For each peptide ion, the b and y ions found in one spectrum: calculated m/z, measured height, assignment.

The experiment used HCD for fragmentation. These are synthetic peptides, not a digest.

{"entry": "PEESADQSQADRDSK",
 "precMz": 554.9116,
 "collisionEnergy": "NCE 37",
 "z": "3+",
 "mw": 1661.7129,
 "ms2": [[147.1128, 0.29, "y_1"], [227.1026, 1.00, "b_2"], [234.1448, 1.00, "y_2"], [253.1401, 0.09, "y_4++"], [349.1718, 0.08, "y_3"], [356.1452, 0.57, "b_3"], [443.1772, 0.28, "b_4"], [453.7174, 0.15, "y_8++"], [505.2729, 0.42, "y_4"], [514.2144, 0.23, "b_5"], [517.7467, 0.16, "y_9++"], [575.2602, 0.10, "y_10++"], [610.7787, 0.17, "y_11++"], [620.2998, 0.35, "y_5"], [629.2413, 0.43, "b_6"], [654.2947, 0.30, "y_12++"], [691.3369, 0.93, "y_6"], [715.2949, 0.12, "b_13++"], [718.8160, 0.33, "y_13++"], [783.3373, 0.20, "y_14++"], [819.3955, 0.46, "y_7"], [906.4276, 0.90, "y_8"], [1034.4861, 0.23, "y_9"], [1149.5131, 0.22, "y_10"]]}

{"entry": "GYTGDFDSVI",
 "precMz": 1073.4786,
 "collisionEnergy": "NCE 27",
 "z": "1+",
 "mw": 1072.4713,
 "ms2": [[494.1881, 0.44, "b_5"], [641.2566, 0.81, "b_6"], [756.2835, 0.58, "b_7"], [843.3156, 0.84, "b_8"], [942.3840, 1.00, "b_9"]]}

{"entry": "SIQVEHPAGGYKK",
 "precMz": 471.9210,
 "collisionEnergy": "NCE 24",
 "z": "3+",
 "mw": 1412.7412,
 "ms2": [[147.1128, 0.04, "y_1"], [201.1234, 0.24, "b_2"], [275.2078, 0.01, "y_2"], [276.6606, 0.01, "y_5++"], [329.1819, 0.06, "b_3"], [347.6796, 0.01, "b_6++"], [360.7056, 0.05, "y_7++"], [428.2504, 0.01, "b_4"], [429.2350, 0.06, "y_8++"], [431.7245, 0.01, "b_8++"], [438.2711, 0.01, "y_3"], [460.2352, 0.01, "b_9++"], [493.7563, 0.08, "y_9++"], [495.2926, 0.01, "y_4"], [543.2905, 0.33, "y_10++"], [552.3140, 0.02, "y_5"], [557.2930, 0.01, "b_5"], [607.3198, 1.00, "y_11++"], [623.3511, 0.01, "y_6"], [634.3251, 0.01, "b_12++"], [663.8619, 0.01, "y_12++"], [694.3519, 0.01, "b_6"], [720.4039, 0.12, "y_7"], [857.4628, 0.02, "y_8"], [986.5054, 0.02, "y_9"], [1085.5739, 0.01, "y_10"], [1139.5480, 0.01, "b_11"]]}

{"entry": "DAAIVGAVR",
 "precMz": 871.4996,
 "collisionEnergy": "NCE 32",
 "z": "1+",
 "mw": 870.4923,
 "ms2": [[175.1190, 0.34, "y_1"], [187.0713, 0.06, "b_2"], [258.1085, 0.48, "b_3"], [274.1874, 0.03, "y_2"], [345.2245, 0.03, "y_3"], [371.1925, 0.36, "b_4"], [402.2459, 0.07, "y_4"], [470.2609, 0.05, "b_5"], [501.3144, 0.04, "y_5"], [527.2824, 0.11, "b_6"], [598.3195, 0.12, "b_7"], [614.3984, 0.02, "y_6"], [685.4355, 0.03, "y_7"], [697.3879, 0.02, "b_8"], [756.4727, 1.00, "y_8"]]}

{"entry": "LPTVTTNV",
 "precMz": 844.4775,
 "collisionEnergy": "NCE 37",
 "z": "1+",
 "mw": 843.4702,
 "ms2": [[118.0863, 0.01, "y_1"], [211.1441, 0.75, "b_2"], [232.1292, 0.22, "y_2"], [312.1918, 1.00, "b_3"], [333.1768, 0.07, "y_3"], [411.2602, 0.21, "b_4"], [434.2245, 0.04, "y_4"], [512.3079, 0.09, "b_5"], [533.2930, 0.01, "y_5"], [613.3555, 0.01, "b_6"], [727.3985, 0.01, "b_7"], [731.3934, 0.03, "y_7"]]}